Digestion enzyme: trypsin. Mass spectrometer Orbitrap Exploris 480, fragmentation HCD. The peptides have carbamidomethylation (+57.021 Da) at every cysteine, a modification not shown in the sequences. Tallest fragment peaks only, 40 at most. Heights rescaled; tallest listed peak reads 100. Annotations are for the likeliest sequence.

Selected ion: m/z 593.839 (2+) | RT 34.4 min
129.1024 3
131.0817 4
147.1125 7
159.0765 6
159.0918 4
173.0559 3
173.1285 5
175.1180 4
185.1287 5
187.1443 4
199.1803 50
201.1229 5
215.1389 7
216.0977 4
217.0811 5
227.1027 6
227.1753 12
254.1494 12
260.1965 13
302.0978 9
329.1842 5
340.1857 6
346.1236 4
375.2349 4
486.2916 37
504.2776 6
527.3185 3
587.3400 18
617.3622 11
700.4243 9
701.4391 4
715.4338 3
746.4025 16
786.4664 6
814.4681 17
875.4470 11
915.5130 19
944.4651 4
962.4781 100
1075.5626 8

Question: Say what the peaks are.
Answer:
- y1, 147.11
- y2, 260.20
- y4, 486.29
- y5, 587.34
- y6, 700.42
- y7, 814.47
- y8, 915.51
- b2, 159.08
- y1-H2O, 129.10
- b3-H2O, 254.15
- a2, 131.08
- int(LTN), 329.18
- int(PEL), 340.19

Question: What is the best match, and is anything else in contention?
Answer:
* ASLTNLTPELK 99%
Further peaks fit a co-eluting peptide: LISEEIELSR, charge 2, m/z 594.83; its peaks: y1 175.12, b2 227.18, y3 375.23, y4 504.28, y5 617.36, y6 746.40, y7 875.45, y8 962.48, y9 1075.56